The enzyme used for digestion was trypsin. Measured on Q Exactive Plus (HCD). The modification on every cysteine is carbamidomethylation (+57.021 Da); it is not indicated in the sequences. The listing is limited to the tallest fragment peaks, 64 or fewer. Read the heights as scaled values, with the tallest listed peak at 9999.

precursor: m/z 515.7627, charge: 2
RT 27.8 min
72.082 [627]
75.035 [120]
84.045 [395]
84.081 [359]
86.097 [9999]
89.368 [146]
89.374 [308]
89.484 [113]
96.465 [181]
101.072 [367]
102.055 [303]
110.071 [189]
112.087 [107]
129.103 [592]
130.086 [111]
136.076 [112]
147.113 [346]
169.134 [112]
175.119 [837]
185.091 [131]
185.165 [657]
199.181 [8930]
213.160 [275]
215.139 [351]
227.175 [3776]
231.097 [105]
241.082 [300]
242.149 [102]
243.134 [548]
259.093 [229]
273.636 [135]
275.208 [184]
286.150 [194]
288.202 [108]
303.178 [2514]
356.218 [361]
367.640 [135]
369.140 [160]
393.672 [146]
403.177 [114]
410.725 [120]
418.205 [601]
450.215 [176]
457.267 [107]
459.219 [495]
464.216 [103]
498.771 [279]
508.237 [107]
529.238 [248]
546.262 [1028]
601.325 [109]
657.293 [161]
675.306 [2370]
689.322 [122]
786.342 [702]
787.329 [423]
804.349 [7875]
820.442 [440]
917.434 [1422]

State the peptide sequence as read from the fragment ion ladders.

In neutral form, the 2+ precursor at m/z 515.7627 has a mass of 1029.511 Da.

The y ions, taken from the C-terminus, build up from water plus a proton (19.018):
y1 175.119: +156.101 = R
y2 303.178: +128.059 = Q
y3 418.205: +115.027 = D
y4 546.262: +128.057 = Q
y5 675.306: +129.044 = E
y6 804.349: +129.043 = E
y7 917.434: +113.085 = L/I
Last y -> MH+ (whole peptide): 113.08 = L/I

b series | from N-terminus | start H+ (1.007):
b2 227.175: +226.168 = a gap consistent with L/I + L/I
b3 356.218: +129.043 = E

The match is LLEEQDQR (calculated mass 1029.509 Da). The steps do not tell L from I, so the letters chosen there are not shown by the ladders.

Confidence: almost certain
Fragment matches: 175.12 (y(1)) | 303.18 (y(2)) | 418.21 (y(3)) | 546.26 (y(4)) | 273.64 (y(4)(2+)) | 675.31 (y(5)) | 804.35 (y(6)) | 917.43 (y(7)) | 459.22 (y(7)(2+)) | 227.18 (b(2)) | 356.22 (b(3)) | 286.15 (y(2)-NH3) | 529.24 (y(4)-NH3) | 657.29 (y(5)-H2O) | 786.34 (y(6)-H2O) | 787.33 (y(6)-NH3) | 393.67 (y(6)-H2O(2+)) | 450.22 (y(7)-H2O(2+)) | 199.18 (a(2)) | 215.14 (int. LE-CO) | 231.10 (int. EE-CO) | 241.08 (int. EE-H2O) | 243.13 (int. LE) | 259.09 (int. EE) | 84.05 (imm. E-H2O) | 86.10 (imm. L/I) | 101.07 (imm. Q) | 102.06 (imm. E) | 112.09 (imm. R-NH3)